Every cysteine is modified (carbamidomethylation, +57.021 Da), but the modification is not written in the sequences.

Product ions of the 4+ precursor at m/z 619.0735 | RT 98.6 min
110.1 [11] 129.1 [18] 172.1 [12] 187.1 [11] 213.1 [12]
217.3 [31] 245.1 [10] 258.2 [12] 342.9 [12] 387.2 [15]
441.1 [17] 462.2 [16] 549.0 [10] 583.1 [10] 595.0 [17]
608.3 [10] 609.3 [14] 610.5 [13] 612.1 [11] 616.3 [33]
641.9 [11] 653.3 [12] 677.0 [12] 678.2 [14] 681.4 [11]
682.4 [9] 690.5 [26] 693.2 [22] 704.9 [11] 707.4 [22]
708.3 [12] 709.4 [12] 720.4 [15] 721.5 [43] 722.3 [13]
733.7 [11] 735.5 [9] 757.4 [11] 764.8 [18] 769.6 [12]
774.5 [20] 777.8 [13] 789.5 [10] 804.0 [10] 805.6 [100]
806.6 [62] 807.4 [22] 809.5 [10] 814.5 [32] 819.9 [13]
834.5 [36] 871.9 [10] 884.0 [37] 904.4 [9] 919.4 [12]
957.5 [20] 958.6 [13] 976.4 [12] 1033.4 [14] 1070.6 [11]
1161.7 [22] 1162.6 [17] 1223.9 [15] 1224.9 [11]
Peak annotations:
110.1 Imm-H
129.1 b2
258.2 y2-H2O
387.2 y3-H2O
462.2 b13+++
608.3 b6
616.3 y5-NH3
653.3 y11++
690.5 b7-NH3 or b19+++
707.4 b7
708.3 b7 iso1
720.4 y6
721.5 y12++
733.7 b20+++
777.8 y13++
789.5 b8-NH3
834.5 y14++
884.0 y15++
919.4 b9
Shortlist:
1. AGHDQVVVLLHDVRDVSVEEEK (0.99)
Precursor mass error: +1.6 ppm; Species: Homo sapiens; Measured neutral mass: 2472.265 Da

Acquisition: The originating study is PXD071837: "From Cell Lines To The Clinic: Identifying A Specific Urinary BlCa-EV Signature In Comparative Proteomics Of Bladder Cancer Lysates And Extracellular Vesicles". Organism: Homo sapiens. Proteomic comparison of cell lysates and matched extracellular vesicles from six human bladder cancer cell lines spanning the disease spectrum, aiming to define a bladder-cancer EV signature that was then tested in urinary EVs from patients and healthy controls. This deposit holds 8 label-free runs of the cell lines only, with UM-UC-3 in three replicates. Digestion enzyme: trypsin. How were the spectra acquired? On Orbitrap Eclipse, using HCD. Fragment tolerance: 0.5 m/z.